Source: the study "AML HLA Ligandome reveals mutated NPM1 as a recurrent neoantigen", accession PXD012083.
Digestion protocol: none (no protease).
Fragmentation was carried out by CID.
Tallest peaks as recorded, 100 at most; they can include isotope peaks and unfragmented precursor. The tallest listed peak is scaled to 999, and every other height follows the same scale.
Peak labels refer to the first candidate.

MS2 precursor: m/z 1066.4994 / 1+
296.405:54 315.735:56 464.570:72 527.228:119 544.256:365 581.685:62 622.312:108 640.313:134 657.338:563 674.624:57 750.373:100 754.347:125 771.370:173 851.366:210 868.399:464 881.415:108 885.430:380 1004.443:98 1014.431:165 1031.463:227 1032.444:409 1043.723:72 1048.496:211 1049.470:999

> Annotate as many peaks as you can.
y(5)	622.312
y(6)	750.373
y(7)	881.415
b(5)	544.256
b(6)	657.338
b(7)	771.370
b(8)	885.430
b(5)-NH3	527.228
b(6)-NH3	640.313
b(7)-NH3	754.347
b(8)-NH3	868.399
precursor-H2O	1048.496
precursor-NH3	1049.470

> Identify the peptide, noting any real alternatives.
NAMQVINNY, secure

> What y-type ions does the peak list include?
y5, y6 and y7.

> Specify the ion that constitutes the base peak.
m/z 1049.470 corresponds to precursor-NH3, i.e. the whole peptide after loss of ammonia.

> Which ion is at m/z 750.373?
m/z 750.373 = y(6); the last 6 residues (QVINNY), charge 1+.